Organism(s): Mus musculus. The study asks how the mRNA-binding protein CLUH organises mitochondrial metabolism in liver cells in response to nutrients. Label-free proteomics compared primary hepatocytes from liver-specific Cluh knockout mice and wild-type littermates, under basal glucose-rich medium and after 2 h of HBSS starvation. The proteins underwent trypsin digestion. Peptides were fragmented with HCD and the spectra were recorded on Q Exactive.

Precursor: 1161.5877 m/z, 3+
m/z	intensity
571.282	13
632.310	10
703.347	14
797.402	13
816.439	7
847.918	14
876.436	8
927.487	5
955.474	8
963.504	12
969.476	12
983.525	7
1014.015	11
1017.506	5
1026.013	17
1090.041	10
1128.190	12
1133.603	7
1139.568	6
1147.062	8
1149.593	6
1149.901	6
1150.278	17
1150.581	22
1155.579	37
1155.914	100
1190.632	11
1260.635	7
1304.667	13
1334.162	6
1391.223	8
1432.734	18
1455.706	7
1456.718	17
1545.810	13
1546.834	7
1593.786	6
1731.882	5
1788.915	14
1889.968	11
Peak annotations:
632.310,y5
703.347,y6
797.402,b14++
816.439,y7
847.918,b15++
876.436,b16++
927.487,b8
963.504,y8
969.476,b17++
1014.015,y18++
1017.506,b18-NH3++
1026.013,b18++
1090.041,b19++
1133.603,y10
1147.062,b20++
1149.593,y21++
1155.579,precursor-H2O+++
1155.914,precursor-NH3+++
1190.632,y11
1260.635,b23++
1304.667,y12
1334.162,b24++
1432.734,y13
1456.718,b13
1545.810,y14
1593.786,b14
1731.882,y15
1788.915,y16
1889.968,y17
Call: QVVSRDLEEETGLHTGWIQNGGLFIASNQQR (95%)
Mods: none
Formula: C150H236N46O50
Monoisotopic mass: 3481.7338 Da
Precursor mass error: +2.1 ppm
Share of listed intensity explained: 79%
Bond coverage: 15 of 30
Neutral mass: 3481.741 Da